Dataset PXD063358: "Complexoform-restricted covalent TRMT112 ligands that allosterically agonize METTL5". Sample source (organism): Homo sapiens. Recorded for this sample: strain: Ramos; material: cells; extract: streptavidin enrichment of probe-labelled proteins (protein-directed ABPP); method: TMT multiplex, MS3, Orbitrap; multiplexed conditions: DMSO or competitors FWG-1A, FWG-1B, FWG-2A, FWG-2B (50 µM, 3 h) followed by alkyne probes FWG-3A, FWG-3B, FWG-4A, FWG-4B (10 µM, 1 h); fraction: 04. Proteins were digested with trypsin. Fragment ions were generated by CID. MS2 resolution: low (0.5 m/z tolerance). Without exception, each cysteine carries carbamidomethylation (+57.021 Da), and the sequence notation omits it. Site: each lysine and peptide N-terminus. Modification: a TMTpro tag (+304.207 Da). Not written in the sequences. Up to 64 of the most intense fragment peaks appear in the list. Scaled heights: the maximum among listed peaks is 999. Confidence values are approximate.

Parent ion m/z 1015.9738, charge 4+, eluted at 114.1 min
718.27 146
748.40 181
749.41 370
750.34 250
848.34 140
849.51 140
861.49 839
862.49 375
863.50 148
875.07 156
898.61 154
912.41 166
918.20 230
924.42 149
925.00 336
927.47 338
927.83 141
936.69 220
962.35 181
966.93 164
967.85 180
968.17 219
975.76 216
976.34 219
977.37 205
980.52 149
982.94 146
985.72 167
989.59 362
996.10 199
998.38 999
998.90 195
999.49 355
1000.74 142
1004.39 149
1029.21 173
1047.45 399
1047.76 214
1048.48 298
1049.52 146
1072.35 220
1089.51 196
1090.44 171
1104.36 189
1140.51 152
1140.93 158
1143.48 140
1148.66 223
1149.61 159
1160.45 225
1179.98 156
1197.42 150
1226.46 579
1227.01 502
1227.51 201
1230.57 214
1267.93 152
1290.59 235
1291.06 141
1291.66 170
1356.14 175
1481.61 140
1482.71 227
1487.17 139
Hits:
  DNLTLWTSDMQGDGEEQNKEALQDVEDENQ selected as M+1, probability 0.25
  DNLTLWTSDMQGDGEEQN(+0.98)KEALQDVEDENQ, probability 0.20
  DN(+0.98)LTLWTSDMQGDGEEQNKEALQDVEDENQ, probability 0.15
  DNLTLWTSDMQGDGEEQ(+0.98)NKEALQDVEDENQ, probability 0.10
Precursor neutral mass: 4059.866 Da (M+1 peak)
Peak labels for the leading candidate: 861.49 -> b(5), 1226.46 -> y(19) 2+, 1047.45 -> y(15) 2+ or b(6), 862.49 -> b(5) isotope, 1160.45 -> y(10), 1148.66 -> b(7), 976.34 -> y(8), 1089.51 -> y(9), 748.40 -> b(4), 1090.44 -> y(9) isotope, 1149.61 -> b(7) isotope, 1140.51 -> y(17) 2+, 1481.61 -> b(10), 848.34 -> y(7), 1143.48 -> y(10)-NH3